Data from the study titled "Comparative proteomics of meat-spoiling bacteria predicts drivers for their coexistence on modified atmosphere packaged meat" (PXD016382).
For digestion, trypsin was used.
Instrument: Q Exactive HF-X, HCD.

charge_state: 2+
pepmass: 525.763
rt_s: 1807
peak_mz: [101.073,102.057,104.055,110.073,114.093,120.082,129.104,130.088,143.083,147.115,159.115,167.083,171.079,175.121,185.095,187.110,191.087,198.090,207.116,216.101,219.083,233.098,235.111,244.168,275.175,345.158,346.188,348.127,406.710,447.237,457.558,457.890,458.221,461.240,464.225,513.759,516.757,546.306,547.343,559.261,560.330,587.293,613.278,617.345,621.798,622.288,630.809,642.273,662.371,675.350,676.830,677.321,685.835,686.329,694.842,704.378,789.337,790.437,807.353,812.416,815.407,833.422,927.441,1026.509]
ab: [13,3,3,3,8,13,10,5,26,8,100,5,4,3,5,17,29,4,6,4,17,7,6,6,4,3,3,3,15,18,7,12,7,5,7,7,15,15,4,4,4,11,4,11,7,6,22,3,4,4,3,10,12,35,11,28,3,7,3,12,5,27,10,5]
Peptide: EMQDRFPK, 90%
Modifications: none; Theoretical neutral mass: 1049.4964 Da; Intensity explained: 16%; Cleavages seen: 6 of 7; Precursor neutral mass: 1049.511 Da; Order not fixed by the main ion series: R5-F6
Ion assignments:
| m/z | ion |
|---|---|
| 147.115 | y1 |
| 244.168 | y2 |
| 547.343 | y4 |
| 662.371 | y5 |
| 790.437 | y6 |
| 461.240 | y7^2 |
| 807.353 | b6 |
| 129.104 | y1-H2O |
| 130.088 | y1-NH3 |
| 642.273 | b5-H2O |
| 102.057 | a1 |
| 233.098 | a2 |
| 516.757 | precursor-H2O^2 |
| 101.073 | immonium Q |
| 104.055 | immonium M |
| 120.082 | immonium F |
Likely co-fragmented peptide: SMESAVTNGR (2+, m/z 526.25): y1 175.121, b2 219.083, y3 346.188, b3 348.127, y4 447.237, y5 546.306, y6 617.345, y7 704.378, y8 833.422